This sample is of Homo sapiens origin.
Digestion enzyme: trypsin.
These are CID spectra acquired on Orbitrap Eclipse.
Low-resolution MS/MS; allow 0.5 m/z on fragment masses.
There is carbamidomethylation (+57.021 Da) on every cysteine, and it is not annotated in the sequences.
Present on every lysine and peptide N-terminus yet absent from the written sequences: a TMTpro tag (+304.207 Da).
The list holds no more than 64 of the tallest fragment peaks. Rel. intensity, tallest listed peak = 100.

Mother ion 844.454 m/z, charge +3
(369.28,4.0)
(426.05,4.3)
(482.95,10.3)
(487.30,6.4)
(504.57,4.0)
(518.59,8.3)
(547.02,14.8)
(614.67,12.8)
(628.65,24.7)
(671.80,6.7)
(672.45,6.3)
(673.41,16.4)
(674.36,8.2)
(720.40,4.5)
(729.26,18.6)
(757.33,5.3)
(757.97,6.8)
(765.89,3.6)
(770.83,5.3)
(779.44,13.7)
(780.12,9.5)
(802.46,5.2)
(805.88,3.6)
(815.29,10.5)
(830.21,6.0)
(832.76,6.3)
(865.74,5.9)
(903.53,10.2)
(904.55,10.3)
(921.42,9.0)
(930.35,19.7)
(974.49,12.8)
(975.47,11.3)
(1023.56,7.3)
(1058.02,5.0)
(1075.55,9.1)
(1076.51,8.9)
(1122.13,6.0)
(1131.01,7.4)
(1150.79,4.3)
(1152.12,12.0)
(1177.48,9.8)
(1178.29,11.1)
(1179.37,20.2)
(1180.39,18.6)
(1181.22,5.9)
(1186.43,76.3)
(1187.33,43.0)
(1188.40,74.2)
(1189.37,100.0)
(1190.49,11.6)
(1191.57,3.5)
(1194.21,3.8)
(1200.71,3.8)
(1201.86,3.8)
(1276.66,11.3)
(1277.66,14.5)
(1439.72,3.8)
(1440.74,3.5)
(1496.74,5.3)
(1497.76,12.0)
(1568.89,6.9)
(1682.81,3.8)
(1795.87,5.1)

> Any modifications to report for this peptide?
None.

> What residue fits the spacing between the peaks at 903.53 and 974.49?
Subtraction gives 70.96, which matches the residue mass of alanine (A) (71.04).

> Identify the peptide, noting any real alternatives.
KLNAGYSNTATEWSQPR
Reliability: 0.99
Runners-up: none in contention

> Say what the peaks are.
b1++ at 369.28 | b2++ at 426.05 | b3++ at 482.95 | y4 at 487.30 | b4++ at 518.59 | b5++ at 547.02 | b6++ at 628.65 | y5 at 673.41 | y5 isotope at 674.36 | b8++ at 729.26 | b9++ at 779.44 | y6 at 802.46 | b10++ at 815.29 | b11++ at 865.74 | y7 at 903.53 | b12++ at 930.35 | y8 at 974.49 | y9 at 1075.55 | b16++ at 1179.37 | y11 at 1276.66 | y12 at 1439.72 | y12 isotope at 1440.74 | y13 at 1496.74

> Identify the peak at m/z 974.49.
m/z 974.49 is assigned as y8, that is, the last 8 residues (ATEWSQPR), charge 1+.

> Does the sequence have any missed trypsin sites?
Total missed: 1 (after K1).